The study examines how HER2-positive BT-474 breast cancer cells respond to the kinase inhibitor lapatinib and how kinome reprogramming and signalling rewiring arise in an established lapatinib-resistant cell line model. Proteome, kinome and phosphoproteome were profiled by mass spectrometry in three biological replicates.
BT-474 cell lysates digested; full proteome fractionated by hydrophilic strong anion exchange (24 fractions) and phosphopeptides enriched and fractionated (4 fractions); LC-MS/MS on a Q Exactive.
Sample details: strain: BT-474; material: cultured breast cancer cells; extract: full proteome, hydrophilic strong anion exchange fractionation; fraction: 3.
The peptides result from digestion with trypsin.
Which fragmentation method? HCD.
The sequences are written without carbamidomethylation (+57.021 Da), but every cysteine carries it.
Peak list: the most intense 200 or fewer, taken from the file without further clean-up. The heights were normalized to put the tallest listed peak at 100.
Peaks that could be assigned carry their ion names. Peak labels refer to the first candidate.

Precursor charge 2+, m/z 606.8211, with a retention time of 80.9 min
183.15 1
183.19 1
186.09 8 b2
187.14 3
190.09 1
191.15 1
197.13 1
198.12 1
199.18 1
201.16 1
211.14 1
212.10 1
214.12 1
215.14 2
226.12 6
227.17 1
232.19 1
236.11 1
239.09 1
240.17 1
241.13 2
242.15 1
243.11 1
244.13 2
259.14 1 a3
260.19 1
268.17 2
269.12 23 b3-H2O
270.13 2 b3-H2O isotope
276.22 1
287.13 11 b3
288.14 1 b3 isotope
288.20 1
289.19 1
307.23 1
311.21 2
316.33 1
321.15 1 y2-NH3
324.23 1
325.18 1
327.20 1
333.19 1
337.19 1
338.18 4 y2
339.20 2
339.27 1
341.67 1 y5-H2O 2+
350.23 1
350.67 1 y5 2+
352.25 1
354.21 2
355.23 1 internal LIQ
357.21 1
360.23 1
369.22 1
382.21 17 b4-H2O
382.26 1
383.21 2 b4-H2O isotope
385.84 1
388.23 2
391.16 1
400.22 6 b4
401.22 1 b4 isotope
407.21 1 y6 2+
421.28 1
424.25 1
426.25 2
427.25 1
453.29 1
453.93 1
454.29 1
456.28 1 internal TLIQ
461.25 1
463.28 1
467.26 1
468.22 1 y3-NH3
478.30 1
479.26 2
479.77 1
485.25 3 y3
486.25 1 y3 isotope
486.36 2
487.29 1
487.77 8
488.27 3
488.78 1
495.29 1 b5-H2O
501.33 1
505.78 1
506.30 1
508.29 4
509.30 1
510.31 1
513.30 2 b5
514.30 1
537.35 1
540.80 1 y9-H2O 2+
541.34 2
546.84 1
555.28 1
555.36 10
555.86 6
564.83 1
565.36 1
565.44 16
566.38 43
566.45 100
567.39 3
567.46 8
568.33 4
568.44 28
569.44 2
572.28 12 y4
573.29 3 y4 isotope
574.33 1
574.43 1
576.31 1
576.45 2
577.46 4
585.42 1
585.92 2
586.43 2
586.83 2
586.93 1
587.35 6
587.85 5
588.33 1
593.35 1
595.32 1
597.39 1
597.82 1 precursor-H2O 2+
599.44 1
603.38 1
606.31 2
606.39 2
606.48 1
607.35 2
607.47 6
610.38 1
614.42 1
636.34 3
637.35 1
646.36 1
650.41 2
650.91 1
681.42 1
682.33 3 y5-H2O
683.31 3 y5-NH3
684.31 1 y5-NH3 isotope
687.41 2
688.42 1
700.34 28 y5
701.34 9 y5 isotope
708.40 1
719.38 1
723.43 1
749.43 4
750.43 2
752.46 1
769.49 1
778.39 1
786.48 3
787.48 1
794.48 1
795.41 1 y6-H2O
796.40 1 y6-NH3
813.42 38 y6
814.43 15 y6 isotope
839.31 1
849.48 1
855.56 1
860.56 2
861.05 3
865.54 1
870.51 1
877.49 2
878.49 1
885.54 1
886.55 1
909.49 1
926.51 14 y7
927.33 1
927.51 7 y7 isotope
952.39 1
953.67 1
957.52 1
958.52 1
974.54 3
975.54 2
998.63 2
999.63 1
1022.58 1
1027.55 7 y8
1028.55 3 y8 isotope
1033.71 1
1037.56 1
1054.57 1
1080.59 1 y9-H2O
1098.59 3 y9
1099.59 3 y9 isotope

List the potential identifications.
  [Carbamyl]-AATLIQSFYR, secure

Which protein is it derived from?
Abnormal spindle-like microcephaly-associated protein (ASPM, Q8IZT6), residues 2691 to 2700.

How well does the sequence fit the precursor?
Error -1.8 ppm vs. calculated m/z 606.8222.

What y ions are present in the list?
y2, y3, y4, y5, y6, y7, y8 and y9.

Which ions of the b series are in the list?
b2, b3, b4 and b5.